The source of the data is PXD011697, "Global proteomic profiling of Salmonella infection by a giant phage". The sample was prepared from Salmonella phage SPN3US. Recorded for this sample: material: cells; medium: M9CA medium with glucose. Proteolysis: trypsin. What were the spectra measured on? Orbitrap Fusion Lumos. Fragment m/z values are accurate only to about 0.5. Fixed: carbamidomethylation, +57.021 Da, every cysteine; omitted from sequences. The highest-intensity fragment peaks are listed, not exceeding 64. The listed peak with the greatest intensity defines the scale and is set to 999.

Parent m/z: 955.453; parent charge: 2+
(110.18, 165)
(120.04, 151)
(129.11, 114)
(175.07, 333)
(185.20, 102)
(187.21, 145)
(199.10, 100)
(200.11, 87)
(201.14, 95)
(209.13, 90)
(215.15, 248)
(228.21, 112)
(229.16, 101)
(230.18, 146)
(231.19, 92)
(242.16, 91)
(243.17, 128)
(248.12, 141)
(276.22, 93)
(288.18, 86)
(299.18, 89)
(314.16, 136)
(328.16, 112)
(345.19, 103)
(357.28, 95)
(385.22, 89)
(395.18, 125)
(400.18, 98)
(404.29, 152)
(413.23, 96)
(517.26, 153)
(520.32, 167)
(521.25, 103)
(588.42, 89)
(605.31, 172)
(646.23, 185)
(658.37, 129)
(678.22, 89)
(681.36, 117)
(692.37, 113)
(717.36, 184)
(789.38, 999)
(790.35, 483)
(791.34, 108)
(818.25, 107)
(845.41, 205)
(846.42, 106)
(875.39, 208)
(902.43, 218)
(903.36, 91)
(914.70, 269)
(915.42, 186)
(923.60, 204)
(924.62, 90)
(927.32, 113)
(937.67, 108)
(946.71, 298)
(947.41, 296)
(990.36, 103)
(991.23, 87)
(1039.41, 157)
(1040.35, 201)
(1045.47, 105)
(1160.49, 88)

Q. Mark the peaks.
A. 110.18 immonium H; 120.04 immonium F; 175.07 y1; 248.12 a2; 276.22 b2; 288.18 y2; 328.16 y3-NH3; 345.19 y3; 395.18 a3; 520.32 y9^2+ or b4-H2O; 605.31 y5; 692.37 y6; 789.38 y7; 790.35 y7 iso1; 902.43 y8; 903.36 y8 iso1; 990.36 b8-H2O; 1039.41 y9

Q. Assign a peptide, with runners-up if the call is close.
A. QFFDEGM[Oxidation]HLPSPYGIR
Reliability: near certain, 99%
Close rivals: none